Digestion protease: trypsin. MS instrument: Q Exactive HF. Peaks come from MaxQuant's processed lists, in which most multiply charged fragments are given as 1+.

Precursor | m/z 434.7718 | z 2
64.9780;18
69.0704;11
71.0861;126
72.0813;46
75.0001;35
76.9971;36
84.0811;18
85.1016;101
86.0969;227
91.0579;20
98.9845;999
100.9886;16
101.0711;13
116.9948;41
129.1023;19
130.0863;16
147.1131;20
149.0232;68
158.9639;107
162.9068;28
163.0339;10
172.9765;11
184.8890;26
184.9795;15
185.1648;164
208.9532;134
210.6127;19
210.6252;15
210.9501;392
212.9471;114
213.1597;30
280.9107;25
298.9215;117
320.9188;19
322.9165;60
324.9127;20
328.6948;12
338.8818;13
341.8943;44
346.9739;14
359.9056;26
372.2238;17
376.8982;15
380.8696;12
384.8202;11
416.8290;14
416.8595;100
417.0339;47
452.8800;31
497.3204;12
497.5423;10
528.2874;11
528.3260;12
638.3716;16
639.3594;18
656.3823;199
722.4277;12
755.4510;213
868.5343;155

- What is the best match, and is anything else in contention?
  IVQRPGAK
Assignment confidence: high, 99%

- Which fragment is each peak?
  72.0813 is V immonium; 84.0811 is K-NH3 immonium; 86.0969 is L/I immonium; 101.0711 is Q immonium; 129.1023 is y1-H2O; 130.0863 is y1-NH3; 147.1131 is y1; 185.1648 is a2; 213.1597 is b2; 328.6948 is y6^2; 372.2238 is y4; 497.3204 is b4; 528.3260 is y5; 639.3594 is y6-NH3; 656.3823 is y6; 722.4277 is b7; 755.4510 is y7; 868.5343 is parent

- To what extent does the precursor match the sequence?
  The theoretical m/z is 434.7718, which gives an error of 0.0 ppm.

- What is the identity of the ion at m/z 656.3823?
  m/z 656.3823 = y6; the last 6 residues (QRPGAK), charge 1+.

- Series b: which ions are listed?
  b2, b4 and b7.